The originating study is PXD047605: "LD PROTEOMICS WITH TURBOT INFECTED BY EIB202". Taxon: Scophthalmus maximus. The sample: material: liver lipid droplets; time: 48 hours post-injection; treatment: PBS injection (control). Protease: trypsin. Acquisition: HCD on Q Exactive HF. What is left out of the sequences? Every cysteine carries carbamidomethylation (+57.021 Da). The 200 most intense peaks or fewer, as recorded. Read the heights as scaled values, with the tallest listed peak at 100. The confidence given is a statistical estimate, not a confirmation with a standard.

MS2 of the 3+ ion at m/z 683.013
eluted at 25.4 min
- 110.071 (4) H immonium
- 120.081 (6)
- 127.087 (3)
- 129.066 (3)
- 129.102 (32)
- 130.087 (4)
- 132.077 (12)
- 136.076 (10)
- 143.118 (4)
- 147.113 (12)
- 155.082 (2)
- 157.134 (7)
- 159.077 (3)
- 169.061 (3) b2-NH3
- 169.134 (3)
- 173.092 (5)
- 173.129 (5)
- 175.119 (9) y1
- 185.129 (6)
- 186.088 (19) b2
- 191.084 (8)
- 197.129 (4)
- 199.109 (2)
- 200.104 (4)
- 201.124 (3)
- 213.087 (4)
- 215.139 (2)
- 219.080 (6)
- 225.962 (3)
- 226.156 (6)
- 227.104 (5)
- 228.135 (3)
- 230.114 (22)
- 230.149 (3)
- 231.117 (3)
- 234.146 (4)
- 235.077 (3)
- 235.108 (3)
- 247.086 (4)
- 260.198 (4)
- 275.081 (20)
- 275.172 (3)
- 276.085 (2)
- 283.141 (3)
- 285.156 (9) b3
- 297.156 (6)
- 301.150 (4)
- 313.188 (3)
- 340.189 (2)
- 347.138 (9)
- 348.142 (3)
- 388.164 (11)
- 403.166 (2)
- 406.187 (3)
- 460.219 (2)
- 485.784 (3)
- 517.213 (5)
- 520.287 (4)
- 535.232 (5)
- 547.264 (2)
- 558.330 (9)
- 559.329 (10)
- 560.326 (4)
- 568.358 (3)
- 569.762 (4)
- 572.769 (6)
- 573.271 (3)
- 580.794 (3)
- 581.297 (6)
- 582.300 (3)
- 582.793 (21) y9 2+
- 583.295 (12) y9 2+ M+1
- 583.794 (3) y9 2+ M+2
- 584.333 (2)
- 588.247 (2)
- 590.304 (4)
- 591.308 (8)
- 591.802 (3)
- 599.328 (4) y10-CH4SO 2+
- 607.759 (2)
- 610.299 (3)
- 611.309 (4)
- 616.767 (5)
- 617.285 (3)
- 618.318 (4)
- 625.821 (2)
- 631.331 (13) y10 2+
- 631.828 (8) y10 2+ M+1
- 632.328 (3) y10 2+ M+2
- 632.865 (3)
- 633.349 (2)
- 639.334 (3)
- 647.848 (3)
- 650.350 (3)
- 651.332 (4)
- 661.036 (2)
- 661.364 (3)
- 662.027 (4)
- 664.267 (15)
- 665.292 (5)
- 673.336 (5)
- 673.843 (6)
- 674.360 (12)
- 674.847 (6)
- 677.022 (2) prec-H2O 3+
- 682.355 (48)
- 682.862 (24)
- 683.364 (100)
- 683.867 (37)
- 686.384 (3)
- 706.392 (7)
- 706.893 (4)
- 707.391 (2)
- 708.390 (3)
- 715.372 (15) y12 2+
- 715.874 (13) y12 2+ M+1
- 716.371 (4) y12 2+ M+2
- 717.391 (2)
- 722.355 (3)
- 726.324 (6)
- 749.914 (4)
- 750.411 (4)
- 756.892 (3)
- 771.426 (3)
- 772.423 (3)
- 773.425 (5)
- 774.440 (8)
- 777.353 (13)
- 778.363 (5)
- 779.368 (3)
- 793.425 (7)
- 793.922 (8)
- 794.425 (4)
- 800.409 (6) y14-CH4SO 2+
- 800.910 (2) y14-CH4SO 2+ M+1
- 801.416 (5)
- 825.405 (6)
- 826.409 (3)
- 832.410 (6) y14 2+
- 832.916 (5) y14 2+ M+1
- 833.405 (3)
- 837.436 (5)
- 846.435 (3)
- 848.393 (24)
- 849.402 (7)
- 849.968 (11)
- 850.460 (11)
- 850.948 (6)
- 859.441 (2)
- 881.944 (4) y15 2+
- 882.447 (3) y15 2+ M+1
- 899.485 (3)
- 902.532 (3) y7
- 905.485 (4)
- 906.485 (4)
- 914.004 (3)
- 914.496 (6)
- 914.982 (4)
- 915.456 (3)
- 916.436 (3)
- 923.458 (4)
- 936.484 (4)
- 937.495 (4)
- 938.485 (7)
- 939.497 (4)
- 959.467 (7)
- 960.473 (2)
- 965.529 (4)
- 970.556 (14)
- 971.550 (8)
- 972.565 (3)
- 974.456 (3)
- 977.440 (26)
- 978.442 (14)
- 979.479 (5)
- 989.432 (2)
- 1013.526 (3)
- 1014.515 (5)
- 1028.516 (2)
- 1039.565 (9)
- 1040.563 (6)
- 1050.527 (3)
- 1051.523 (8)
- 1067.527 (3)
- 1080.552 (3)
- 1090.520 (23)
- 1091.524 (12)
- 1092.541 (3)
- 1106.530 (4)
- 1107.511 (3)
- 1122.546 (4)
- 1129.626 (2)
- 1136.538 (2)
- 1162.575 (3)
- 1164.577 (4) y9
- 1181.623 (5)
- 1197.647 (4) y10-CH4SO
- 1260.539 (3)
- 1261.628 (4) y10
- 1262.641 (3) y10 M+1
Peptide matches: {"GQVVSM[Oxidation]PAPM[Oxidation]DHINLHIR": "90%"}
Modified residues: oxidation on M6 and oxidation on M10; Calculated monoisotopic mass: 2046.0139 Da; Cleavages seen: 8 of 17; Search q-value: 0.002; Stretches of unproven order: G1-Q2, S5-M6, P7-A8, M10-D11, H12-I17
Probable co-eluting peptide: NCLEAIEECAR, charge 2, m/z 682.80; its peaks: 275.081 b2; 388.164 b3; 406.187 y3; 517.213 b4; 535.232 y4; 588.247 b5; 777.353 y6; 848.393 y7; 977.440 y8; 1090.520 y9